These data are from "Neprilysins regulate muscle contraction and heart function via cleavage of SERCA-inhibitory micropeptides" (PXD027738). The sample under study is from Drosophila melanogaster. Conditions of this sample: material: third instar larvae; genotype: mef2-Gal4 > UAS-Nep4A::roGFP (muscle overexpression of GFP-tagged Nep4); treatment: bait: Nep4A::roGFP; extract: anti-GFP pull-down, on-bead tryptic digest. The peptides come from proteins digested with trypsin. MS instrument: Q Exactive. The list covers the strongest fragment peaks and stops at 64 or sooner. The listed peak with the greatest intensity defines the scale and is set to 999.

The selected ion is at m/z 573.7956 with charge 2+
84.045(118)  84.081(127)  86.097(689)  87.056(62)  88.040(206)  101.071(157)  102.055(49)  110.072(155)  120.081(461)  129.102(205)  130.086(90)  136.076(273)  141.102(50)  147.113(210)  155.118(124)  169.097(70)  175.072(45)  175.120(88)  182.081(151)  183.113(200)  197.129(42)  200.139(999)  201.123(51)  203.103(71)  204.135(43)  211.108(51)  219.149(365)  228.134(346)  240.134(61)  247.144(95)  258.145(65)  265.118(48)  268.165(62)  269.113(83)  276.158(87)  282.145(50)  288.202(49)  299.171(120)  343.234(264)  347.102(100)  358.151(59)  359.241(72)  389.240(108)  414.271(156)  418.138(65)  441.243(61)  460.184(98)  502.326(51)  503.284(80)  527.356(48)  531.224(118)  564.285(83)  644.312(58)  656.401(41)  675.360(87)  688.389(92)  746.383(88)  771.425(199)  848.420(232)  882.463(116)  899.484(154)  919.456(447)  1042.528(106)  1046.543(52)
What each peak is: y1 +K 147.113 | y2 +E 276.158 | y3 +I 389.240 | y4 +L 502.326 | y6 +DA 688.389 | y7 +C[+57.0215] 848.420 | y8 +A 919.456 | b2 +NL 228.134 | b3 +A 299.171 | y1-H2O 129.102 | y1-NH3 130.086 | y2-H2O 258.145 | b2-NH3 211.108 | b3-NH3 282.145 | a1 87.056 | a2 200.139 | internal AC[+57.0215]D 347.102 | internal AC[+57.0215]DA 418.138 | internal LAC[+57.0215]D 460.184 | imm E-H2O 84.045 | imm K-NH3 84.081 | imm L/I 86.097 | imm D 88.040 | imm E 102.055
Candidate: NLAC[+57.0215]DALIEK [secure, 99%]
Mods: carbamidomethylation on C4
Elemental formula: C48H83N13O17S
Calculated mass: 1145.5751 Da
Error: +1.4 ppm
Bond coverage: 7 of 9
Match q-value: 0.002
Neutral mass: 1145.577 Da